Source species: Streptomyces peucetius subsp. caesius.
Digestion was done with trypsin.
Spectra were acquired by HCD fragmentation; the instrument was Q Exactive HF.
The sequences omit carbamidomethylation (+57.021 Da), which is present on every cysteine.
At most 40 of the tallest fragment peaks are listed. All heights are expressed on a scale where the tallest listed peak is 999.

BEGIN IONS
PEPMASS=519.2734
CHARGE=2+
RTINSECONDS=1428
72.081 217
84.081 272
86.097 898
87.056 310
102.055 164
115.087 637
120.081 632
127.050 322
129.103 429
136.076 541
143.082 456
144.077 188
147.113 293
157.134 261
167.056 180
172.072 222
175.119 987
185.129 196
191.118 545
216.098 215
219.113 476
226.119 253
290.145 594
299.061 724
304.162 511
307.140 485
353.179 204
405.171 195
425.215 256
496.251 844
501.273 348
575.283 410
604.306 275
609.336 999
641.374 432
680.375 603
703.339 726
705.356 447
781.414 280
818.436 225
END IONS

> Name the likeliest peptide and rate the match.
AANTAIAYSR
Confidence in the match: very strong

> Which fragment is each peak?
609.336 = y5, 175.119 = y1, 86.097 = immonium L/I, 496.251 = y4, 115.087 = a2, 680.375 = y6, 136.076 = immonium Y, 143.082 = b2, 87.056 = immonium N, 781.414 = y7, 425.215 = y3

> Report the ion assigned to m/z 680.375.
At m/z 680.375 the ion is y6, which denotes the last 6 residues (AIAYSR), charge 1+.